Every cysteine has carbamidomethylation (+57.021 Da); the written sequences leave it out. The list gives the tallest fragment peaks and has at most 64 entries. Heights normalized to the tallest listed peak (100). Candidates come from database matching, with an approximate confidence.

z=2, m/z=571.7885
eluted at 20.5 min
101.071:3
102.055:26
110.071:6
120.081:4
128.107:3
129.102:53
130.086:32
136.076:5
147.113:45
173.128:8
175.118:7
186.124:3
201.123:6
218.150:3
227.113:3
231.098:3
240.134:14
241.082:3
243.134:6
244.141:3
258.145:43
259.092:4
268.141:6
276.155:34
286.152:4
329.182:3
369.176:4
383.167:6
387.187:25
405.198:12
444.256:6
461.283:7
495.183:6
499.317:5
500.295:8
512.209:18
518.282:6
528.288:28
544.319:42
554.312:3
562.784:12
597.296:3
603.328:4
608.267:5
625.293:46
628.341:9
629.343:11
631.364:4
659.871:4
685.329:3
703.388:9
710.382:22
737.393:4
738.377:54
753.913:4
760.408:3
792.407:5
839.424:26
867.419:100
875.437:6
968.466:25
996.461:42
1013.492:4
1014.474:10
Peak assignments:
147.113,y1 +K
276.155,y2 +E
405.198,y3 +E
518.282,y4 +I
631.364,y5 +L
760.408,y6 +E
875.437,y7 +D
268.141,b2 +(-17.03)-QR
383.167,b3 +D
512.209,b4 +E
625.293,b5 +L
738.377,b6 +I
867.419,b7 +E
996.461,b8 +E
129.102,y1-H2O
130.086,y1-NH3
258.145,y2-H2O
387.187,y3-H2O
495.183,b4-NH3
608.267,b5-NH3
597.296,a5
710.382,a6
839.424,a7
968.466,a8
562.784,parent-H2O++
231.098,internal-EE-CO
241.082,internal-EE-H2O
243.134,internal-EL
259.092,internal-EE
101.071,immonium Q
102.055,immonium E
Proposed sequence: (-17.03)-QRDELIEEK
Reliability: firm, 99%
Also possible: n/a
Mods: cyclisation to pyroglutamate on the N-terminus
Monoisotopic mass: 1141.5615 Da
Precursor error: +0.8 ppm
Explained intensity: 74%
Source protein: Leucine-rich repeat flightless-interacting protein 2 (LRRFIP2, Q9Y608)
Protein positions: 451-459
Species: Homo sapiens
Order not fixed by the main ion series: Q1-R2

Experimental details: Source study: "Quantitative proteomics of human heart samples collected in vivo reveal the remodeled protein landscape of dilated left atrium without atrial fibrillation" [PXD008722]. The material is from Homo sapiens. Experimental condition: material: right atrium biopsy; clinical group: mitral valve regurgitation; fraction: 5. The protein sample was treated with trypsin for digestion. Mass spectrometer: Q Exactive. Fragmentation method: HCD.